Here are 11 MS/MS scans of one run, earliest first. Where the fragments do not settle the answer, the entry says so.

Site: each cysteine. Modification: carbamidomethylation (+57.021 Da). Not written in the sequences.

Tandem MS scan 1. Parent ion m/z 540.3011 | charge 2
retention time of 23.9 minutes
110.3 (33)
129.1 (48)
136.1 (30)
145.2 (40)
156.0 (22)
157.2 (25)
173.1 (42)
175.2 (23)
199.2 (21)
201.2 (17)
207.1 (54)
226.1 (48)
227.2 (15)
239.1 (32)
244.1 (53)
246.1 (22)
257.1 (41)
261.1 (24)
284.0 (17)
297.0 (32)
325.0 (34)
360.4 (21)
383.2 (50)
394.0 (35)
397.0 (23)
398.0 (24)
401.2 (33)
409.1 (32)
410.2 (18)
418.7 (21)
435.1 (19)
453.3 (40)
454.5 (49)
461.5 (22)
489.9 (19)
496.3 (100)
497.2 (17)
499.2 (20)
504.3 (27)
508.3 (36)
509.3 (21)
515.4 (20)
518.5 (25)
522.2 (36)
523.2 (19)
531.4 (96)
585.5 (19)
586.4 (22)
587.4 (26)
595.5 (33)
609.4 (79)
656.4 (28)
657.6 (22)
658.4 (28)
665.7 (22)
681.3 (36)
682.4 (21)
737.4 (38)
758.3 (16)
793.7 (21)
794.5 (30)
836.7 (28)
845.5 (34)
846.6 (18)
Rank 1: ENVQILHAR, confident
Mods: none
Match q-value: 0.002
Precursor neutral mass: 1078.588 Da
Residues whose order the peaks leave open: E1-N2
Peak labels:
- 157.2: y1-H2O
- 175.2: y1
- 226.1: b2-H2O
- 244.1: b2
- 246.1: y2
- 383.2: y3
- 418.7: y7²⁺
- 496.3: y4
- 497.2: y4 isotope
- 531.4: precursor-H2O²⁺
- 609.4: y5
- 737.4: y6

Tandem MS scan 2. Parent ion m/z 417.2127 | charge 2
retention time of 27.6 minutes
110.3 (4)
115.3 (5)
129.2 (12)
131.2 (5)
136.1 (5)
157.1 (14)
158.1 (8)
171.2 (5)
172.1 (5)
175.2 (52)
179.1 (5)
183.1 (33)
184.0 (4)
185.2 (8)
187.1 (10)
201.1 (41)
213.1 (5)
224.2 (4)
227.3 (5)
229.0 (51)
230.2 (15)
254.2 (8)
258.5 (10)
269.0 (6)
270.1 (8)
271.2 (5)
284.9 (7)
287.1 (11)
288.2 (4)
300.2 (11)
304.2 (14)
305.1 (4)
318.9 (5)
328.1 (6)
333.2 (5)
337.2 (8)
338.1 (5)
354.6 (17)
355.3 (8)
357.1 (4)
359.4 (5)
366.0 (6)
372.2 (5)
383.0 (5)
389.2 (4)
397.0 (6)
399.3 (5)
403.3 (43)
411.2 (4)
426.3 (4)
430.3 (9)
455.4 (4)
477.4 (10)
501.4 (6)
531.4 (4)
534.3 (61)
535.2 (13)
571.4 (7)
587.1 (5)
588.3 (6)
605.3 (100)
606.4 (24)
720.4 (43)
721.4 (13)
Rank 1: LDAMVER, confident
Mods: none
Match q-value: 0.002
Species: Methylorubrum extorquens
Precursor neutral mass: 832.411 Da
Residues whose order the peaks leave open: none
Peak labels:
- 157.1: y1-H2O
- 175.2: y1
- 201.1: a2
- 229.0: b2
- 287.1: y2-NH3
- 300.2: b3
- 304.2: y2
- 403.3: y3
- 534.3: y4
- 535.2: y4 isotope
- 588.3: y5-NH3
- 605.3: y5
- 606.4: y5 isotope
- 720.4: y6
- 721.4: y6 isotope

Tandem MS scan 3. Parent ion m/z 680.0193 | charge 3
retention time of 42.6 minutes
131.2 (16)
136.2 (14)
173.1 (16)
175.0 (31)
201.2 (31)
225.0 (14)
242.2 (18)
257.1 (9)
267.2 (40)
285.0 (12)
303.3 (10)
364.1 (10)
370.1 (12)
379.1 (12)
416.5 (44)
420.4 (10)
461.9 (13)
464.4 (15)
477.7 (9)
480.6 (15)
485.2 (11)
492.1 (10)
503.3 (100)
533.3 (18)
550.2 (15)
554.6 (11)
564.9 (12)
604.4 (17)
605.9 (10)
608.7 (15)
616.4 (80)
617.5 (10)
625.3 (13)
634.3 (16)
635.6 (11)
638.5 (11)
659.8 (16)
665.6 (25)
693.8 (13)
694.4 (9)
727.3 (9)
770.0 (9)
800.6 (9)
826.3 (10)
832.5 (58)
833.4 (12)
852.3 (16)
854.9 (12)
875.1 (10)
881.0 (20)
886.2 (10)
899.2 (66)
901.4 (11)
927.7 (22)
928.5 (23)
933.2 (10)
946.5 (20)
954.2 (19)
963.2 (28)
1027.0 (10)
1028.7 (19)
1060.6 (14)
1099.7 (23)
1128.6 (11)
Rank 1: not identified
Precursor neutral mass: 2037.036 Da

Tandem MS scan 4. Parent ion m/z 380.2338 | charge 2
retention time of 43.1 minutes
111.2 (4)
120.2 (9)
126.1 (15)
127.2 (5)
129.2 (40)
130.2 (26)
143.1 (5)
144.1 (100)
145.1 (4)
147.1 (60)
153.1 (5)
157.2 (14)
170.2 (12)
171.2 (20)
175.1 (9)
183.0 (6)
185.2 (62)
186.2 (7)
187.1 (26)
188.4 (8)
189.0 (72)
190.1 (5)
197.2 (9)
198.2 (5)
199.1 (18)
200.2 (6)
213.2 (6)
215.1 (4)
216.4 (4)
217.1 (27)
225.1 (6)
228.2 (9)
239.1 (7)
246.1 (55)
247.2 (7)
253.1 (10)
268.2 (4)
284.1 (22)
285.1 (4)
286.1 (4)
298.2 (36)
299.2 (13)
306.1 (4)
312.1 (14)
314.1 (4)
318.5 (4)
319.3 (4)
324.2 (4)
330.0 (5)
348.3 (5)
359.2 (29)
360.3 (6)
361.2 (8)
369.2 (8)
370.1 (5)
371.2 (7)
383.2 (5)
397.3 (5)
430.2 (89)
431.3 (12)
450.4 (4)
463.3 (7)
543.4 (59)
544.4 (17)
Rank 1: DTLALVK, probable
Mods: none
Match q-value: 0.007
Precursor neutral mass: 758.453 Da
Residues whose order the peaks leave open: D1-T2
Peak labels:
- 147.1: y1
- 189.0: a2
- 199.1: b2-H2O
- 217.1: b2
- 228.2: y2-H2O
- 246.1: y2
- 312.1: b3-H2O
- 359.2: y3
- 360.3: y3 isotope
- 383.2: b4-H2O
- 430.2: y4
- 431.3: y4 isotope
- 543.4: y5
- 544.4: y5 isotope

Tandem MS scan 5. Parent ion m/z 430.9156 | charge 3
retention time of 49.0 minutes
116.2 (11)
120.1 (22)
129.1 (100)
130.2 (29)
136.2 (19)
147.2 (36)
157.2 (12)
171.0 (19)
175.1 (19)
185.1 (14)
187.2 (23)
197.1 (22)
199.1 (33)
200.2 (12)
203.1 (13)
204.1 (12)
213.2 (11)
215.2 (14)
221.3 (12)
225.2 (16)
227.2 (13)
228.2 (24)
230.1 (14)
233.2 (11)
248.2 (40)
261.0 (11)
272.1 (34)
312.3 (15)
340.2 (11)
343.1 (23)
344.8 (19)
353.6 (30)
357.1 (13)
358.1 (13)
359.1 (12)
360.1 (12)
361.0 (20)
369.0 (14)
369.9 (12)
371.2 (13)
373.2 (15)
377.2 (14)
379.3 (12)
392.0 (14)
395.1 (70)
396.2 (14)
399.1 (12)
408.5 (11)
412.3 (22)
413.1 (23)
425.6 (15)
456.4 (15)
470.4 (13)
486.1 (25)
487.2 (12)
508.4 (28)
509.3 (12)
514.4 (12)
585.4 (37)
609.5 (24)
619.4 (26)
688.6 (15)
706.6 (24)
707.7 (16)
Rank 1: VKELDPTIFTK, confident
Mods: none
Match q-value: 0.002
Species: Methylorubrum extorquens
Precursor neutral mass: 1289.725 Da
Residues whose order the peaks leave open: V1-K2, E3-L4, P6-T7
Peak labels:
- 120.1: immonium F
- 129.1: y1-H2O
- 147.2: y1
- 228.2: b2
- 248.2: y2
- 340.2: b3-NH3
- 377.2: y3-H2O
- 395.1: y3
- 396.2: y3 isotope
- 470.4: b4
- 508.4: y4
- 509.3: y4 isotope
- 585.4: b5
- 706.6: y6

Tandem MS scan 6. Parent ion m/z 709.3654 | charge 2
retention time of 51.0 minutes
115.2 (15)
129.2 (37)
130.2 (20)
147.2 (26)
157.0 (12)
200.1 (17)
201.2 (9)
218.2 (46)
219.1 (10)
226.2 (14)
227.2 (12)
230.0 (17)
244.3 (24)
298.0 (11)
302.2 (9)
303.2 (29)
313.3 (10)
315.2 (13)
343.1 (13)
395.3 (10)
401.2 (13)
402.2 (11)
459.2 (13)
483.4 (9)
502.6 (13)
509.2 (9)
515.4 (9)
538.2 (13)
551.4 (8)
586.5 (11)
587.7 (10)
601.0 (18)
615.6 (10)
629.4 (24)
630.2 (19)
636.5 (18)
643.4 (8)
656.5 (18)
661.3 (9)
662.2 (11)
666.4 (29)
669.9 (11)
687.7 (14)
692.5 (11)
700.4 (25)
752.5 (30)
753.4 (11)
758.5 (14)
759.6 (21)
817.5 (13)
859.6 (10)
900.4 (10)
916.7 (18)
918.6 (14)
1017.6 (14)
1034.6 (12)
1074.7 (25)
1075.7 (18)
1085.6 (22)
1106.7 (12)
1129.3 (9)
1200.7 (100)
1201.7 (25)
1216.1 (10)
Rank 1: ALQARPDFWDAK, probable
Mods: none
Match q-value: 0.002
Precursor neutral mass: 1416.716 Da
Residues whose order the peaks leave open: A1-Q3, R5-D7, F8-W9
Peak labels:
- 129.2: y1-H2O
- 147.2: y1
- 218.2: y2
- 313.3: b3
- 666.4: y5
- 700.4: precursor-H2O²⁺
- 752.5: b7
- 753.4: b7 isotope
- 1034.6: y8
- 1085.6: b9
- 1200.7: b10
- 1201.7: b10 isotope

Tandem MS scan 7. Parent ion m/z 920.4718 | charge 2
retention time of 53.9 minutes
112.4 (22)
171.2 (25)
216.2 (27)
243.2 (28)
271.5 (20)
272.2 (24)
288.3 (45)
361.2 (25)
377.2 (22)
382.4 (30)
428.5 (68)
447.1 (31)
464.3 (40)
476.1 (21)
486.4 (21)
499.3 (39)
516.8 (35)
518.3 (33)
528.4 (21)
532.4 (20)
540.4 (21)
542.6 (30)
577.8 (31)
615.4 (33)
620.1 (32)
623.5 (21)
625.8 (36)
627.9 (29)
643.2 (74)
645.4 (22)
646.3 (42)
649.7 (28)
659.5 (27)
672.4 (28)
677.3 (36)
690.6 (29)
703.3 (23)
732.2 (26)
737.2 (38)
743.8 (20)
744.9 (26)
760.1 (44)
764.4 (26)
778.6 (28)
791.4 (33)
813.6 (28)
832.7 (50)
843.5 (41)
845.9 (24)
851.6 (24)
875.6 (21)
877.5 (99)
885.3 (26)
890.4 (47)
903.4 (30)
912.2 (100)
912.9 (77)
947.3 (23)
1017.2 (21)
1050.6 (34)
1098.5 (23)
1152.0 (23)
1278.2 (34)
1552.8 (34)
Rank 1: not identified
Precursor neutral mass: 1838.929 Da

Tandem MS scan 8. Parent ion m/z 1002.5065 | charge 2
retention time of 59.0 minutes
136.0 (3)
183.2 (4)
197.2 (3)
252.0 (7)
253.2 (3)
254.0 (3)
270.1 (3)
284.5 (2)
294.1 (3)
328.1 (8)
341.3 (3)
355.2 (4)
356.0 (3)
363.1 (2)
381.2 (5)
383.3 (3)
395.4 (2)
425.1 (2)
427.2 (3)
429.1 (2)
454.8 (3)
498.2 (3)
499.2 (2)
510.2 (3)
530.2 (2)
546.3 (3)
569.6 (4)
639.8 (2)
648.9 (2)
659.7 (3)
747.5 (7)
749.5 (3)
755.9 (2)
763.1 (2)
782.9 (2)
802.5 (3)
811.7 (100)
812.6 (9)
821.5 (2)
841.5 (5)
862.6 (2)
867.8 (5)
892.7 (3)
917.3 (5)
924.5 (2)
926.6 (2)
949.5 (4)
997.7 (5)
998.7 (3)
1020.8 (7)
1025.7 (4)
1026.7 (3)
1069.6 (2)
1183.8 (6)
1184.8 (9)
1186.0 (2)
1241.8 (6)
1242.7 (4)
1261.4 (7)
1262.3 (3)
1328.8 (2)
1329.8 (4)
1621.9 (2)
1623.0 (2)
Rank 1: RIAPSATASAVGTPDDVAAYA, likely
Precursor neutral mass: 2002.998 Da
Peak labels:
- 136.0: immonium Y
- 270.1: b2
- 341.3: b3
- 395.4: y4
- 821.5: y8
- 926.6: b10
- 1025.7: b11
- 1026.7: b11 isotope
- 1183.8: b13

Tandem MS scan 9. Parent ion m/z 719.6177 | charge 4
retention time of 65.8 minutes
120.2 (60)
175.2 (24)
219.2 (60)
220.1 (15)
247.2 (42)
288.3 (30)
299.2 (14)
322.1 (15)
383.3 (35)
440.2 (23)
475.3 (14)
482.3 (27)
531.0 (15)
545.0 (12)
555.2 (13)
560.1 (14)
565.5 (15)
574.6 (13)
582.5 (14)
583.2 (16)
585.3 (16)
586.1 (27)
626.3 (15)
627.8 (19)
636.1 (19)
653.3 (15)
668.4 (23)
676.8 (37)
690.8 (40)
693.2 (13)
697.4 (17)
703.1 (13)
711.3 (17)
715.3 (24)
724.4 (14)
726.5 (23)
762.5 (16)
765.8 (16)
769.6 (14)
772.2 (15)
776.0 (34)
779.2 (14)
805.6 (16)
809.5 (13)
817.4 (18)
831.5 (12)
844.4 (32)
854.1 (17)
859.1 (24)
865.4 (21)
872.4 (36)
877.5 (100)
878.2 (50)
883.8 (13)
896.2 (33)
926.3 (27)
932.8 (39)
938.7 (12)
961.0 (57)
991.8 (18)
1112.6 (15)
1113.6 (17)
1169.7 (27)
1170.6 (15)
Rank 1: none found
Precursor neutral mass: 2874.442 Da

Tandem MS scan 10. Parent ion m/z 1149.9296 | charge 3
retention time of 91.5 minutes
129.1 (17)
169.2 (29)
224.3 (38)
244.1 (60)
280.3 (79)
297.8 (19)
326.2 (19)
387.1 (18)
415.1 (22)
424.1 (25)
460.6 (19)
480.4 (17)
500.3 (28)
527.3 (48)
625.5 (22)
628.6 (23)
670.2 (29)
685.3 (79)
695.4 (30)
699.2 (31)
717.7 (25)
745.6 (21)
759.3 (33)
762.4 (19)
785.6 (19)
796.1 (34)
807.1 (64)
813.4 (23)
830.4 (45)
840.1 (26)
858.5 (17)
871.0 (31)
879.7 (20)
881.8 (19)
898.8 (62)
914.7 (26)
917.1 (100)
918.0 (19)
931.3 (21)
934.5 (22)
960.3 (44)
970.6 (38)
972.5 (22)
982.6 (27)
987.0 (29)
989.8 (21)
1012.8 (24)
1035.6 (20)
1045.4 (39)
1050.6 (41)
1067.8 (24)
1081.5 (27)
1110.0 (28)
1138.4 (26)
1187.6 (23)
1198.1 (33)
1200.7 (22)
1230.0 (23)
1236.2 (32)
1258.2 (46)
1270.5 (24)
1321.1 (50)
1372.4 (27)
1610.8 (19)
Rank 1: no peptide assigned
Precursor neutral mass: 3446.767 Da

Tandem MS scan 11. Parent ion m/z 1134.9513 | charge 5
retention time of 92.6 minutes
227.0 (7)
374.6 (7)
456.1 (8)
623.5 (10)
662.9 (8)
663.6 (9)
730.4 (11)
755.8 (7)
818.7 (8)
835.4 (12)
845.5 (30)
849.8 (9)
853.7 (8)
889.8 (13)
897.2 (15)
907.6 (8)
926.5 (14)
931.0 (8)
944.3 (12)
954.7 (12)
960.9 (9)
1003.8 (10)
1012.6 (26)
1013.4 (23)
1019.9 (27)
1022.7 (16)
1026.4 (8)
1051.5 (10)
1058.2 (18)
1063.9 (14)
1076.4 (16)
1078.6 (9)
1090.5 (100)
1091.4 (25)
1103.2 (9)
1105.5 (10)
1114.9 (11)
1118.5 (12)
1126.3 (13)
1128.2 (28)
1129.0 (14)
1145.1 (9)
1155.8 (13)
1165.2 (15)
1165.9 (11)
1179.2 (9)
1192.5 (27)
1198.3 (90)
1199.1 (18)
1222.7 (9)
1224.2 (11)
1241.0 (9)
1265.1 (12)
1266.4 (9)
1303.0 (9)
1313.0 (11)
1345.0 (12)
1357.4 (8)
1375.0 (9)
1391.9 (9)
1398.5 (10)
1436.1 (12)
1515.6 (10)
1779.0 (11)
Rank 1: unidentified
Precursor neutral mass: 5669.720 Da

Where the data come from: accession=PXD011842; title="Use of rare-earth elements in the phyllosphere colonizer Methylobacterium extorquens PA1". The analysed material came from Methylorubrum extorquens PA1. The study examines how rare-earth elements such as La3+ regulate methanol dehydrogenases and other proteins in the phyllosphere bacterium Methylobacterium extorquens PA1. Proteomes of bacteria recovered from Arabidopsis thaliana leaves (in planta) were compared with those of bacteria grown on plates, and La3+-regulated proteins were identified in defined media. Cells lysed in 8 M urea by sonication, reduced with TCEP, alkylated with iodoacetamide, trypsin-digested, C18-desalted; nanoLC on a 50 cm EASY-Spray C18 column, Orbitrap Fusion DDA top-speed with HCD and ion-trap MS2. Sample details: strain: PA1; material: bacterial cells. Proteins were cut into peptides with trypsin. Fragment spectra were generated by HCD and measured on Orbitrap Fusion. Expect fragment mass errors of up to 0.5 m/z.